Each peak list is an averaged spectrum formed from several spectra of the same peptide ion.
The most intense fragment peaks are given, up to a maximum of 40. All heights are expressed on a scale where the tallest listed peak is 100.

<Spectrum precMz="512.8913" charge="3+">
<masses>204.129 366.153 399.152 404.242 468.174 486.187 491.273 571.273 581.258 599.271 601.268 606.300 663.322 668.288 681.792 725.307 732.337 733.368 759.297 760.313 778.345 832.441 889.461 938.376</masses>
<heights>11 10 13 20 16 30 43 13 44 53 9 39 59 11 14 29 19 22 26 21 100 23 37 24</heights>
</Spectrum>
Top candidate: SSSHSLC(cam)N(deam)GDSSIGK
Confidence in the match: very high
Lower-ranked matches: none found
Molecular formula: C59H97N19O27S; Theoretical neutral mass: 1535.6522 Da; Bond coverage: 11 of 14; Order taken from the database: S3-H4, S12-I13, G14-K15
Labelled peaks: 204.129: y2 | 399.152: b4 | 404.242: y4 | 468.174: b5-H2O | 486.187: b5 | 491.273: y5 | 571.273: a6 | 581.258: b6-H2O | 599.271: b6 | 606.300: y6 | 663.322: y7 | 681.792: y13^2+ | 725.307: y14^2+ | 759.297: b7 | 760.313: b7 M+1 | 778.345: y8 | 938.376: y9

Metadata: Source organism: Zea mays. The spectra were recorded with CID fragmentation.